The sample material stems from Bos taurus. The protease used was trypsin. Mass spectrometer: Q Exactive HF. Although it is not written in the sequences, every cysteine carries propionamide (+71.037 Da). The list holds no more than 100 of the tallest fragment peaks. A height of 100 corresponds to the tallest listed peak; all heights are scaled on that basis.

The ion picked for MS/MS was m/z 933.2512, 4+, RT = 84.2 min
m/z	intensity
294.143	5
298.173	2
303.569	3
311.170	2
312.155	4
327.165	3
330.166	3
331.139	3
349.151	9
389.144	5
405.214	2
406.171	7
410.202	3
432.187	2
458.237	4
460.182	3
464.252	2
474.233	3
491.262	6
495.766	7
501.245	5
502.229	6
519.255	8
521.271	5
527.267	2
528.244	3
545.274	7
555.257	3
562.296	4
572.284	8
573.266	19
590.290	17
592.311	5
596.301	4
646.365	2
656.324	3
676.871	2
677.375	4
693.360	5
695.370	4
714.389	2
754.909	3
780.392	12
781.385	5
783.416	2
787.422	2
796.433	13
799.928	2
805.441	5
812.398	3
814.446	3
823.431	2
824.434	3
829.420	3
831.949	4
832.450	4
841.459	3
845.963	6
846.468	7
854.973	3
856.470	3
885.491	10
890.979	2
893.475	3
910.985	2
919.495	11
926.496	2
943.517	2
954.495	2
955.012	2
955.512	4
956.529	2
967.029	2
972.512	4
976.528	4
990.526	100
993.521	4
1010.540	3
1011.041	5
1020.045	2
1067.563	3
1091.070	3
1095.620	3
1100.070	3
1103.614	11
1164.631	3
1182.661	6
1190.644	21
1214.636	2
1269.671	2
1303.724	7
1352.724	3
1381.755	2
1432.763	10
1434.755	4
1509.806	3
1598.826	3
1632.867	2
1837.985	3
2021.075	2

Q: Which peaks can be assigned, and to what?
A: 464.252 y4 | 521.271 y5 | 592.311 y6 | 693.360 y7 | 780.392 y8 | 893.475 y9 | 990.526 y10 | 495.766 y10^2 | 1103.614 y11 | 1190.644 y12 | 1303.724 y13 | 1432.763 y14 | 1632.867 y16 | 349.151 b3 | 406.171 b4 | 519.255 b5 | 590.290 b6 | 829.420 b9 | 1100.070 b22^2 | 972.512 y10-H2O | 331.139 b3-H2O | 389.144 b4-NH3 | 501.245 b5-H2O | 502.229 b5-NH3 | 572.284 b6-H2O | 573.266 b6-NH3 | 812.398 b9-NH3 | 926.496 b19-NH3^2 | 976.528 b20-H2O^2 | 1091.070 b22-H2O^2 | 491.262 a5 | 562.296 a6 | 298.173 internal-PLS | 311.170 internal-APAA | 312.155 internal-TVE-H2O | 327.165 internal-PTQ | 330.166 internal-TVE | 405.214 internal-SFGL | 646.365 internal-PLQVHA | 656.324 internal-PTQTVE

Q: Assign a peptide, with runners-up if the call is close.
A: {"NSFGLAPAAPLQVHAPLSPTQTVEISLPLSTAGSVMK": "confident"}